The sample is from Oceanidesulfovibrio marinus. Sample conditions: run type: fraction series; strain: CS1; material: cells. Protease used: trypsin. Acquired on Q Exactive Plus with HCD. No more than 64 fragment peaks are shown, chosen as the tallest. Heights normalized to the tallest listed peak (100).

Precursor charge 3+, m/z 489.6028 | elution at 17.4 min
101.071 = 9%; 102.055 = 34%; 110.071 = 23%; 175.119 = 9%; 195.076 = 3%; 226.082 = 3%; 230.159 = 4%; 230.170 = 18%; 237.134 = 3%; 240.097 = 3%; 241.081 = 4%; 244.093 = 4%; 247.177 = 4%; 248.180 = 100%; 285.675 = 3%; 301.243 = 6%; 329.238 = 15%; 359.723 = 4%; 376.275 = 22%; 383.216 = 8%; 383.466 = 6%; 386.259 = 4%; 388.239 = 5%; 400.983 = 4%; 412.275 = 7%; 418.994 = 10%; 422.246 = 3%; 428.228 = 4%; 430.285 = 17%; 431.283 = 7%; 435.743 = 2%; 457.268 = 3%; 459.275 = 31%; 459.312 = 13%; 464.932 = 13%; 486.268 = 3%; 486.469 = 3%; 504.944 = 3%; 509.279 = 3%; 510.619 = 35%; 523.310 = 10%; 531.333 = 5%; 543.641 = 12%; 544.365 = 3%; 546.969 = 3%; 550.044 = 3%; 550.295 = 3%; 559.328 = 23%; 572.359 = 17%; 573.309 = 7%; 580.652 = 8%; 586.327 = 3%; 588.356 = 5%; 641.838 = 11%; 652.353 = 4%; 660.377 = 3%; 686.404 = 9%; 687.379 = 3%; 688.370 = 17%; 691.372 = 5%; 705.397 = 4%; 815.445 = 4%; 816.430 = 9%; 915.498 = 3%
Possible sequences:
1. (tmt)-ASAINEEM(ox)K(tmt) - high, 99%
PTMs: a TMT 6/10/11-plex tag on the N-terminus, oxidation on M8 and a TMT 6/10/11-plex tag on K9
Monoisotopic mass: 1465.7852 Da
Mass error: +0.9 ppm
Cleavages seen: 7 of 8
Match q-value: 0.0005
Measured neutral mass: 1465.787 Da
Residues whose order the peaks leave open: A1-S2
Interpreted peaks: 102.055 E immonium | 459.275 b3 | 376.275 y1 | 230.170 intact tag | 572.359 b4 | 459.312 y2-CH4SO | 523.310 y2 | 686.404 b5 | 431.283 a3 | 588.356 y3-CH4SO | 388.239 b2 | 815.445 b6 | 652.353 y3 | 544.365 a4